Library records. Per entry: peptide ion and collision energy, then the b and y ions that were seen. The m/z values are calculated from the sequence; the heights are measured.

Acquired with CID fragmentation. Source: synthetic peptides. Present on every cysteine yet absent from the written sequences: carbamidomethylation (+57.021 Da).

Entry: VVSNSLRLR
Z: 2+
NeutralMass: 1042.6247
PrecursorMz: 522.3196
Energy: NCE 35
mz_array: [175.119,199.144,279.198,286.176,288.203,322.714,378.722,379.735,400.219,423.251,435.264,444.304,472.785,487.251,557.388,600.335,644.420,756.436,758.463,845.495,869.520,944.564]
intensity_array: [45.8,29.2,4.2,8.3,37.5,10.4,35.4,16.7,4.2,100.0,4.2,14.6,50.0,10.4,14.6,4.2,14.6,58.3,12.5,52.1,72.9,4.2]
annotation: ["y1","b2","y4++","b3","y2","y5++","b7++","y6++","b4","y7++","b8++","y3","y8++","b5","y4","b6","y5","b7","y6","y7","b8","y8"]

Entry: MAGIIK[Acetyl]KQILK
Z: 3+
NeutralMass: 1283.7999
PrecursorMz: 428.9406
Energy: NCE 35
mz_array: [203.085,456.770,513.312,541.868,577.387]
intensity_array: [5.0,5.0,2.0,71.0,100.0]
annotation: ["b2","b8++","b9++","y9++","y10++"]

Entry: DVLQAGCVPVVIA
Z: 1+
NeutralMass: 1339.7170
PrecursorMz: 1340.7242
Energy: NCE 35
mz_array: [498.329,527.282,584.304,597.397,744.334,814.449,843.403,885.486,940.456,1013.545,1039.524,1126.629,1138.593,1225.697,1251.677]
intensity_array: [7.0,2.0,4.0,2.0,5.0,6.0,84.0,4.0,3.0,4.0,28.0,4.0,70.0,10.0,100.0]
annotation: ["y5","b5","b6","y6","b7","y8","b8","y9","b9","y10","b10","y11","b11","y12","b12"]

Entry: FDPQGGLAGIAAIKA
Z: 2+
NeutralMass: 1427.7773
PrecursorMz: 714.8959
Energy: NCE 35
mz_array: [218.150,402.271,473.308,488.214,545.235,583.848,641.362,643.414,786.378,827.535,884.556,941.578,956.484,1027.521,1098.558,1166.689,1211.642]
intensity_array: [1.0,2.0,4.0,1.0,1.0,100.0,1.0,5.0,4.0,1.0,3.0,6.0,4.0,3.0,3.0,2.0,9.0]
annotation: ["y2","y4","y5","b4","b5","y13++","y14++","y7","b8","y9","y10","y11","b10","b11","b12","y13","b13"]

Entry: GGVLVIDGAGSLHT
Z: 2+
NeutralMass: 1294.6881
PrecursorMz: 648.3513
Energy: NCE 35
mz_array: [214.119,257.124,327.203,370.208,426.271,457.241,485.254,514.262,539.355,541.796,585.299,588.822,591.330,642.321,654.382,711.404,757.348,782.441,839.462,870.432,926.494,969.500,1039.578,1082.584,1176.637]
intensity_array: [4.0,5.0,13.0,3.0,31.0,21.0,4.0,32.0,77.0,12.0,11.0,100.0,9.0,10.0,3.0,5.0,31.0,22.0,22.0,50.0,6.0,19.0,4.0,3.0,2.0]
annotation: ["b3","y2","b4","y3","b5","y4","y10++","y5","b6","y11++","y6","b13++","y12++","y7","b7","b8","y8","b9","b10","y9","b11","y10","b12","y11","b13"]

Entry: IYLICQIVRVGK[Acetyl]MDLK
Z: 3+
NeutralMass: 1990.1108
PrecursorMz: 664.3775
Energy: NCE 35
mz_array: [260.197,277.155,367.199,375.224,390.239,416.733,494.784,503.323,506.264,544.318,580.336,600.860,629.871,676.370,733.391,743.434,744.905,791.412,801.447,808.954,832.460,857.989,866.468,904.496,923.010,939.521,1003.565,1087.629]
intensity_array: [3.0,10.0,1.0,3.0,9.0,3.0,8.0,4.0,4.0,7.0,7.0,7.0,5.0,2.0,8.0,5.0,37.0,2.0,37.0,2.0,3.0,100.0,2.0,1.0,4.0,11.0,2.0,1.0]
annotation: ["y2","b2","y6++","y3","b3","y7++","y8++","b4","y4","y9++","b9++","y10++","b10++","y5","y6","b12++","y12++","b6","y13++","b13++","y7","y14++","b14++","b7","b15++","y15++","b8","y9"]

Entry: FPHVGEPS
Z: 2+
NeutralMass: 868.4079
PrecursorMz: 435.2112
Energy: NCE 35
mz_array: [203.103,245.128,332.145,334.164,361.677,382.690,389.167,481.256,488.235,538.277,625.294,667.320,722.347]
intensity_array: [76.0,4.0,2.0,1.0,2.0,78.0,3.0,11.0,4.0,6.0,4.0,100.0,4.0]
annotation: ["y2","b2","y3","b6++","y7++","b7++","y4","b4","y5","b5","y6","b6","y7"]

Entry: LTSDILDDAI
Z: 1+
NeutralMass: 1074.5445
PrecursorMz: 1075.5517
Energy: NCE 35
mz_array: [417.198,530.282,546.277,643.366,659.361,758.393,861.420,873.420,944.457,962.468]
intensity_array: [6.0,14.0,7.0,17.0,8.0,18.0,4.0,34.0,100.0,3.0]
annotation: ["b4","b5","y5","b6","y6","b7","y8","b8","b9","y9"]

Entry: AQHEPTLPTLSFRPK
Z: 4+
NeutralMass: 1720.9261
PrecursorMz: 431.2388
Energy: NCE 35
mz_array: [315.855,317.687,332.656,353.550,374.229,389.198,419.584,424.753,466.204,473.279,488.248,508.284,529.821,547.335,580.345,628.872,634.367,664.305,747.451,777.389]
intensity_array: [32.0,2.0,3.0,5.0,3.0,14.0,4.0,2.0,2.0,100.0,1.0,2.0,8.0,1.0,2.0,1.0,3.0,4.0,1.0,4.0]
annotation: ["y8+++","y5++","b6++","y9+++","y6++","b7++","y11+++","y7++","b4","y8++","b9++","y13+++","y9++","y4","y10++","y11++","y5","b6","y6","b7"]

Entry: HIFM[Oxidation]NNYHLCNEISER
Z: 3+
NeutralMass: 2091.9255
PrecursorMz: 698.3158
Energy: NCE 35
mz_array: [251.150,391.194,504.278,537.235,579.272,593.777,633.320,659.297,660.804,673.792,747.363,773.340,774.847,795.335,848.364,851.877,907.394,921.898,936.403,959.914,978.441,1020.478,1157.537]
intensity_array: [10.9,3.1,4.7,10.9,7.8,6.2,1.6,1.6,3.1,3.1,4.7,1.6,3.1,6.2,7.8,1.6,15.6,100.0,7.8,3.1,21.9,12.5,4.7]
annotation: ["b2","y3","y4","b8++","y9++","b9++","y5","b5","y10++","b10++","y6","b6","y12++","b12++","y13++","b13++","y7","y14++","b7","b15++","y15++","y8","y9"]